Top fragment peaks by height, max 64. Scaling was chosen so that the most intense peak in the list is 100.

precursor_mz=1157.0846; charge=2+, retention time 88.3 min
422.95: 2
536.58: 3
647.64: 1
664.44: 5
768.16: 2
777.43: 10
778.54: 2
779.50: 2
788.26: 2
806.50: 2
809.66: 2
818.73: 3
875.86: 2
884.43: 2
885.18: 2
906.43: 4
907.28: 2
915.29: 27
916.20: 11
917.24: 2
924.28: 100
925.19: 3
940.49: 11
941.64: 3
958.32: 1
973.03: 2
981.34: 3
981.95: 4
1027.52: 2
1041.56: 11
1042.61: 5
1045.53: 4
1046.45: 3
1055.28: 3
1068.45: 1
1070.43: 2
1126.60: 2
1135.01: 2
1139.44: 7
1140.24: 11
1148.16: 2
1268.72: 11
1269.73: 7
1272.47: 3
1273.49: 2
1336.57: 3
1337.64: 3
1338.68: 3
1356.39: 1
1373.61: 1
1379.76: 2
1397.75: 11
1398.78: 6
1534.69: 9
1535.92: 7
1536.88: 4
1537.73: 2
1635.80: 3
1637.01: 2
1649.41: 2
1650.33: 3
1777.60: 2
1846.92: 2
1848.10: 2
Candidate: GFFDPNTHENLTYLQLLER[Label:13C(6)] (firm)
PTMs: a heavy SILAC label on R19
Calculated monoisotopic mass: 2312.1533 Da
Precursor error: +0.6 ppm
Intensity explained: 68%
Bond coverage: 10 of 18
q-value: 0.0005
Residues whose order the peaks leave open: G1-F2, F3-D4, P5-N6, N10-L11, Q15-R19
Peak labels:
mz,ion
664.44,y5
777.43,y6
778.54,y6 iso1
915.29,y15-H2O 2+
924.28,y15 2+
940.49,y7
941.64,y7 iso1
1041.56,y8
1042.61,y8 iso1
1045.53,b9
1046.45,b9 iso1
1055.28,y17 2+
1148.16,parent-H2O 2+
1268.72,y10
1269.73,y10 iso1
1272.47,b11
1273.49,b11 iso1
1373.61,b12
1379.76,y11-H2O
1397.75,y11
1398.78,y11 iso1
1534.69,y12
1635.80,y13
1846.92,y15
1848.10,y15 iso1

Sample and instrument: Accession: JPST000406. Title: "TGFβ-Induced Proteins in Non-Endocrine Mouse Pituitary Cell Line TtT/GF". Source species: Mus musculus. The digestion used trypsin. The measurements were made on LTQ Orbitrap. Low-resolution MS/MS; allow 0.5 m/z on fragment masses.